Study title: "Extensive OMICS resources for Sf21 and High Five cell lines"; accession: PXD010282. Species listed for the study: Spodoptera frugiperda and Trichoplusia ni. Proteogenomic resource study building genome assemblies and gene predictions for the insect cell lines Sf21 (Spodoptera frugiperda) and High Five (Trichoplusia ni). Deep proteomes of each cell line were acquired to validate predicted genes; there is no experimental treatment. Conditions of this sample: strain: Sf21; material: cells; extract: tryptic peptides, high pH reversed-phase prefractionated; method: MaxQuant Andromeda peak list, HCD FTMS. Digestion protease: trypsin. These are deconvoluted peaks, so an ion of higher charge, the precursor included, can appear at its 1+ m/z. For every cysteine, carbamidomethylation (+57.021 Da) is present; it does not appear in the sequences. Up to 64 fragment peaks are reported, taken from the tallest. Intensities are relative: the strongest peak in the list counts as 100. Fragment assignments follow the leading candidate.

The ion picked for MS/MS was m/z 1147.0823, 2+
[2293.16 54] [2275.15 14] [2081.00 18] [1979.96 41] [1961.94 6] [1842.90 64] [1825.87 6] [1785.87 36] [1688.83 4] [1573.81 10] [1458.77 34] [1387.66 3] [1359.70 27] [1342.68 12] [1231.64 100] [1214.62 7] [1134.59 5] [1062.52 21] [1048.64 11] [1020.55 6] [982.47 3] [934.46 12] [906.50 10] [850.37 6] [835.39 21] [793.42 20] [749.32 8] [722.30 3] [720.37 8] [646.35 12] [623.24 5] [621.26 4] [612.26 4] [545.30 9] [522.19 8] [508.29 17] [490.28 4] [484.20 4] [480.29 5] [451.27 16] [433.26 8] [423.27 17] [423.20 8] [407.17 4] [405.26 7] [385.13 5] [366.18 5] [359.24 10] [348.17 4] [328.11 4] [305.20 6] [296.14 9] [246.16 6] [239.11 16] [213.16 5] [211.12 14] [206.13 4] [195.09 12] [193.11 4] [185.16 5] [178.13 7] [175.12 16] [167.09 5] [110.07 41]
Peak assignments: 175.12 -> y1, 246.16 -> y2, 359.24 -> y3, 545.30 -> y5, 646.35 -> y6, 793.42 -> y7, 906.50 -> y8, 1020.55 -> y9, 1134.59 -> y10, 1231.64 -> y11, 1359.70 -> y12, 1458.77 -> y13, 1573.81 -> y14, 1688.83 -> y15, 1785.87 -> y16, 1842.90 -> y17, 1979.96 -> y18, 2081.00 -> y19, 213.16 -> b2, 451.27 -> b4, 508.29 -> b5, 720.37 -> b7, 835.39 -> b8, 934.46 -> b9, 1062.52 -> b10, 1387.66 -> b13, 1214.62 -> y11-NH3, 1342.68 -> y12-NH3, 1825.87 -> y17-NH3, 1961.94 -> y18-H2O, 433.26 -> b4-H2O, 490.28 -> b5-H2O, 185.16 -> a2, 423.27 -> a4, 480.29 -> a5, 2293.16 -> parent, 167.09 -> int. HG-CO, 195.09 -> int. HG, 211.12 -> int. TH-CO, 239.11 -> int. TH, 296.14 -> int. THG, 328.11 -> int. PDD, 385.13 -> int. GPDD, 407.17 -> int. HGPD, 110.07 -> H immonium
Best match: LVTHGPDDVQPNNIFTGEIAR - 99%
Modifications: none; Formula: C100H157N29O33; Calculated monoisotopic mass: 2292.1499 Da; Precursor mass error: +0.1 ppm; Backbone bonds with an ion: 18 of 20; Measured neutral mass: 2292.150 Da; Order taken from the database: L1-V2, G17-E18